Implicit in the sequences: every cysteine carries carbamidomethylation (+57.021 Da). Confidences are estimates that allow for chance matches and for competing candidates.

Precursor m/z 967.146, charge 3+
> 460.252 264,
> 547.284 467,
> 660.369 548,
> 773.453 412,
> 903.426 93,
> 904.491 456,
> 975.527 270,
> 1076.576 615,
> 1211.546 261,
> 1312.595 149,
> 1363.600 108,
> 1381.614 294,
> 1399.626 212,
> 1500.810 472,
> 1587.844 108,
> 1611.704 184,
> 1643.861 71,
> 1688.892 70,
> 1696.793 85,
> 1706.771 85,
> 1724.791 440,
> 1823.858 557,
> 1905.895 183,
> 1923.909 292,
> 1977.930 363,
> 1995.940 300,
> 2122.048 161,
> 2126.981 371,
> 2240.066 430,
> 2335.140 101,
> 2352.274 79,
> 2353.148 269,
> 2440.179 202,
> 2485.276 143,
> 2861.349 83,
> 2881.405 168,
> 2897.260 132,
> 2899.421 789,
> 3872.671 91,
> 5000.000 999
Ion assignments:
460.252  y4
547.284  y5 +S
660.369  y6 +L
773.453  y7 +I
904.491  y8 +M
975.527  y9 +A
1076.576  y10 +T
1500.810  y14
1587.844  y15 +S
1688.892  y16 +T
2485.276  y23
1211.546  b11
1312.595  b12 +T
1399.626  b13 +S
1611.704  b15 +PD
1724.791  b16 +L
1823.858  b17 +V
1995.940  b19 +TA
2126.981  b20 +M
2240.066  b21 +I
2353.148  b22 +L
2440.179  b23 +S
1381.614  b13-H2O
1706.771  b16-H2O
903.426  b17-H2O^2+
1977.930  b19-H2O
2335.140  b22-H2O
1696.793  a16
2899.421  parent
Leading candidate: NDANPQTH(+15.99)AFVTSPDLVTAMILSGDLR - moderate, 70%; or NDANP(+15.99)QTHAFVTSPDLVTAMILSGDLR - very low, 30%
The peaks do not settle the modification site.
Measured neutral mass: 2898.416 Da

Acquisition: Sample origin: Adineta vaga. Sample conditions: material: whole animal soluble protein extract. The protease here was trypsin. Measurements were performed with timsTOF Pro as the instrument.